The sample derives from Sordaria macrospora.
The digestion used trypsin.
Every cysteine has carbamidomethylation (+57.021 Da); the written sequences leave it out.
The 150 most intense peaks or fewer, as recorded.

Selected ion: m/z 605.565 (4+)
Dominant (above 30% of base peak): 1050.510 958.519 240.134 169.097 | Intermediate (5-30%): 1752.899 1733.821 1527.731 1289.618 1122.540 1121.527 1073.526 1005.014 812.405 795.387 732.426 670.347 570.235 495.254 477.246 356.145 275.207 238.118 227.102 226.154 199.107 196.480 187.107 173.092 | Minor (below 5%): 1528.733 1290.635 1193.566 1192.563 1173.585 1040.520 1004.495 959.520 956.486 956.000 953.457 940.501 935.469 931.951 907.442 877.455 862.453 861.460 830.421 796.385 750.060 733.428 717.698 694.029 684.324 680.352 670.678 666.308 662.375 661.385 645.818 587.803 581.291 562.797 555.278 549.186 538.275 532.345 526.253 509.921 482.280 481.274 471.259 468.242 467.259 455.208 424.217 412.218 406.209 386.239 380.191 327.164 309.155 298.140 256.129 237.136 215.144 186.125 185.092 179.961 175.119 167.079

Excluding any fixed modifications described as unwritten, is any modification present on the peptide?
Negative.

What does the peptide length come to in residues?
23 amino acid residues.

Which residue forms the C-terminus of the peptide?
That is lysine (K).

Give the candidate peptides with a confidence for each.
TAPAAPSAPKPEEVDPEAEKEKK - 99%

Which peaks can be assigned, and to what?
275.207 -> y2 | 532.345 -> y4 | 661.385 -> y5 | 732.426 -> y6 | 861.460 -> y7 | 958.519 -> y8 | 509.921 -> y13+++ | 1752.899 -> y15 | 538.275 -> y20++++ | 173.092 -> b2 | 412.218 -> b5 | 386.239 -> y3-H2O | 940.501 -> y8-H2O | 238.118 -> internal APS-H2O | 240.134 -> internal APA | 256.129 -> internal APS | 298.140 -> internal PEA | 327.164 -> internal AAPS | 356.145 -> internal PEE | 424.217 -> internal PAAPS | 481.274 -> internal PSAPK | 495.254 -> internal PAAPSA | 555.278 -> internal PEAEK | 570.235 -> internal PEEVD | 581.291 -> internal PKPEE | 482.280 -> internal PSAPK 13C | 733.428 -> y6 13C | 959.520 -> y8 13C